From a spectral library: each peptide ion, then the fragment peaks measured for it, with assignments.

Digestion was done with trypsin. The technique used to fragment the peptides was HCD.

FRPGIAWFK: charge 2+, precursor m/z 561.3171
• 84.045 13
• 84.081 28 immonium K-NH3
• 86.097 100 immonium L/I
• 101.071 6
• 102.055 11
• 120.081 49 immonium F
• 122.081 5
• 129.102 35 y1-H2O
• 130.065 8
• 130.086 18 y1-NH3
• 132.102 7
• 136.076 12
• 147.113 29 y1
• 155.081 5 int. PG
• 157.133 15 int. IA-CO
• 159.091 18 immonium W
• 173.128 9
• 175.119 9
• 183.112 6
• 185.129 4 int. IA
• 187.144 13
• 201.123 9
• 203.139 4
• 215.138 8
• 246.181 8
• 287.150 11 b2-NH3
• 294.181 14 y2
• 304.175 6 b2
• 312.154 8
• 330.165 8
• 567.225 12
• 642.374 16 b6
• 680.309 12
• 704.401 4
• 793.392 6
• 800.456 12 a7
• 818.462 6 y7
• 828.450 16 b7
• 947.521 6
• 1009.472 5
Posterior probability: 99%

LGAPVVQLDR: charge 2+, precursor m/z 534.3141
• 74.061 6
• 84.045 10 immonium Q-NH3
• 84.081 18
• 86.097 100 immonium L/I
• 101.071 7 immonium Q
• 102.055 6
• 110.072 6
• 120.081 24
• 122.081 9
• 129.102 28
• 136.076 16
• 141.102 5 int. AP-CO
• 143.118 6 a2
• 147.112 7
• 169.098 5 int. AP
• 169.133 34 int. PV-CO
• 171.113 46 b2
• 172.071 6
• 175.119 34 y1
• 197.128 27 int. PV
• 199.180 18
• 227.175 10
• 242.149 10 b3
• 258.144 9
• 276.167 24
• 296.198 5 int. PVV
• 403.228 7 y3
• 413.742 19 y7^2
• 484.780 6
• 522.266 21
• 531.288 18 y4
• 536.317 9
• 621.336 11
• 630.356 45 y5
• 637.410 5
• 665.362 14
• 697.313 11
• 729.424 16 y6
• 826.479 29 y7
• 954.536 6 y9
Posterior probability: 99%